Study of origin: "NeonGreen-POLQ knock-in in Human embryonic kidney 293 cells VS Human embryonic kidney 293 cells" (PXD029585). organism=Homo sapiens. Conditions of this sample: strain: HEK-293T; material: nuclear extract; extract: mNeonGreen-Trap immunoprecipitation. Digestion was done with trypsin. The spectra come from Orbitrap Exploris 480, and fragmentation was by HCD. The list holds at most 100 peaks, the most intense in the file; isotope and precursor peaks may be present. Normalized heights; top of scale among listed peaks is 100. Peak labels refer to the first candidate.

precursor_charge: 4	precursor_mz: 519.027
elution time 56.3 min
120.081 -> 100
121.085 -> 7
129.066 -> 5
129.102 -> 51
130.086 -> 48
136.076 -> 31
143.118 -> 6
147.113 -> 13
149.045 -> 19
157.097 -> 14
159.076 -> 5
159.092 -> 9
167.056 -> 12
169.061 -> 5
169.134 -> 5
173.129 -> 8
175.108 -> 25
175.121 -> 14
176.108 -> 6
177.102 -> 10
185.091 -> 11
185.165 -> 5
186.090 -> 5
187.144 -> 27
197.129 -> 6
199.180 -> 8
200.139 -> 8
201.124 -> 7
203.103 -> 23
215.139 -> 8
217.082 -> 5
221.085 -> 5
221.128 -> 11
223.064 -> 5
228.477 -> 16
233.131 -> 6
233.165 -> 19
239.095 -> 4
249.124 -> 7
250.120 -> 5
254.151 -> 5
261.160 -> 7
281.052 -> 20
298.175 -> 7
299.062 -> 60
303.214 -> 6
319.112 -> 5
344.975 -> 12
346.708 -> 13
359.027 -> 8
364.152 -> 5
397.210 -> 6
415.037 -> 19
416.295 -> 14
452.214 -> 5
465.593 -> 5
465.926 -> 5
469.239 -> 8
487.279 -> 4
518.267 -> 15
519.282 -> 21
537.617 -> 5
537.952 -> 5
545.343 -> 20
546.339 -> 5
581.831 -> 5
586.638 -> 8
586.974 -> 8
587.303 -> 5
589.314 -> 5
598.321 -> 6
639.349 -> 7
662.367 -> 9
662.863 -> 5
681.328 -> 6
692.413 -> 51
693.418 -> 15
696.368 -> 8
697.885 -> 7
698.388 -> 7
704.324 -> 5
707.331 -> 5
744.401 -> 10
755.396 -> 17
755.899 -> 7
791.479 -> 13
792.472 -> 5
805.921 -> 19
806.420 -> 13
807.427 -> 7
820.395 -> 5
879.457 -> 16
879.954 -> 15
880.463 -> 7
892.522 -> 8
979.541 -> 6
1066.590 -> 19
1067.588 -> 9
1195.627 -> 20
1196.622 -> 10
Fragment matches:
y1 +R	175.121
y2 +K	303.214
y3 +L	416.295
y4 +E	545.343
y5 +F	692.413
y5^2+	346.708
y6 +V	791.479
y7 +T	892.522
y7^3+	298.175
y9 +SS	1066.590
y10 +E	1195.627
y10^2+	598.321
y11^2+ +K	662.367
y12^2+ +A	697.885
y12^3+	465.593
y13^2+ +D	755.396
y14^2+ +T	805.921
y14^3+	537.617
y15^2+ +F	879.457
y15^3+	586.638
b2 +TT	203.103
y3-17^2+	200.139
y10-18^2+	589.314
b2-18	185.091
b15-18^2+	820.395
a2	175.108
internal TV-28	173.129
internal TI-28	187.144
internal TI-18	197.129
internal TV	201.124
internal TI	215.139
internal TD	217.082
internal FT-28	221.128
internal IF-28	233.165
internal FT	249.124
internal IF	261.160
internal FTD	364.152
immonium F	120.081
immonium F iso1	121.085
y12^3+ iso1	465.926
y14^3+ iso1	537.952
y15^3+ iso1	586.974
y15^3+ iso2	587.303
y11^2+ iso1	662.863
y5 iso1	693.418
y12^2+ iso1	698.388
y13^2+ iso1	755.899
y14^2+ iso1	806.420
y15^2+ iso1	879.954
y15^2+ iso2	880.463
y9 iso1	1067.588
y10 iso1	1196.622
Matches:
* TTIFTDAKESSTVFELKR, almost certain, 99%
Modified residues: none | Chemical formula: C92H149N23O31 | Calculated mass: 2072.0790 Da | Matched intensity: 55% | Bond coverage: 15 of 17 | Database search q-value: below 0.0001 | Source protein: Elongin-B (ELOB, Q15370) | Organism: Homo sapiens | Observed mass: 2072.079 Da